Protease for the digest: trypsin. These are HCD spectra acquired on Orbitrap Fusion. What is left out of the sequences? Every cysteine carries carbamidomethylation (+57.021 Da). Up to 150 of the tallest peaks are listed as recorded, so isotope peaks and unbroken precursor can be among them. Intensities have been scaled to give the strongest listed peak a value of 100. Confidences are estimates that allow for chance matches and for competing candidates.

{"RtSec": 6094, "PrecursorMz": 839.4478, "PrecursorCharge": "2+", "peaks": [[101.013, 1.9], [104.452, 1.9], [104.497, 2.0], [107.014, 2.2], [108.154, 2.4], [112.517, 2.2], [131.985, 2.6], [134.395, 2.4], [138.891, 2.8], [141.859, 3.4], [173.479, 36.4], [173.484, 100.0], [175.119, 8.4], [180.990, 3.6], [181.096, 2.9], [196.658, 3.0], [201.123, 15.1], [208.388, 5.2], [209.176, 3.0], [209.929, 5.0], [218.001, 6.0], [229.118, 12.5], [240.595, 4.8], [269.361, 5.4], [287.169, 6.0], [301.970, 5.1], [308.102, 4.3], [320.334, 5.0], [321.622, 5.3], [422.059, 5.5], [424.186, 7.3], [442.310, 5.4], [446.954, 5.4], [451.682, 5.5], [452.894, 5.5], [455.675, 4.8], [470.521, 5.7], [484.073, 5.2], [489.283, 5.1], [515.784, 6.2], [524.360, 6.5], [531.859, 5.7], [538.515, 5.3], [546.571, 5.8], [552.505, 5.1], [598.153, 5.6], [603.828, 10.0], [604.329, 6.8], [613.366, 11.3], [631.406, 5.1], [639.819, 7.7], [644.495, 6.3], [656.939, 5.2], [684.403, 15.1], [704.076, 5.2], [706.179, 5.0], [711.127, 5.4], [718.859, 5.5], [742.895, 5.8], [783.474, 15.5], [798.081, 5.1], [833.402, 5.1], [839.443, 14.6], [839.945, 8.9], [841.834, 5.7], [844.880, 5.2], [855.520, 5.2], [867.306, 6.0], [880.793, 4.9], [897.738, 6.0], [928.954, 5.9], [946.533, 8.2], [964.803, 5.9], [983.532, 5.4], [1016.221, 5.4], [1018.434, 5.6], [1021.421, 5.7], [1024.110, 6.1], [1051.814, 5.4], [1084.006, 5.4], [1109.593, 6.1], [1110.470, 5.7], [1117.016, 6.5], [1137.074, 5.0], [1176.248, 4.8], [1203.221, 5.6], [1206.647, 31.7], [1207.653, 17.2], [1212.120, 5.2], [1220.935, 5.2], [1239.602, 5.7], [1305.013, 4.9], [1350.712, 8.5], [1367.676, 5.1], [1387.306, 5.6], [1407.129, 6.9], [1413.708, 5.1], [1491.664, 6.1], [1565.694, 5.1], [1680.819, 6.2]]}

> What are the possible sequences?
DLVGSPYYVAPEVLR (confidence 99%)

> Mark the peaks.
175.119 [y1], 613.366 [y5], 684.403 [y6], 783.474 [y7], 946.533 [y8], 1109.593 [y9], 1206.647 [y10], 603.828 [y10^2], 1350.712 [y12], 229.118 [b2], 201.123 [a2], 839.443 [precursor^2], 424.186 [PYY internal], 604.329 [y10^2 M+1], 839.945 [precursor^2 M+1], 1207.653 [y10 M+1]

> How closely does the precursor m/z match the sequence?
The m/z calculates to 839.4460, so the error is +2.2 ppm.

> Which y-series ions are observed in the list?
y1, y5, y6, y7, y8, y9, y10 and y12.

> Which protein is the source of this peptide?
Calcium-dependent protein kinase (CrCDPK1, A8IHF4), residues 187 to 201.

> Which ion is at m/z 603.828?
For m/z 603.828, the assignment is y10^2: the last 10 residues (PYYVAPEVLR), charge 2+.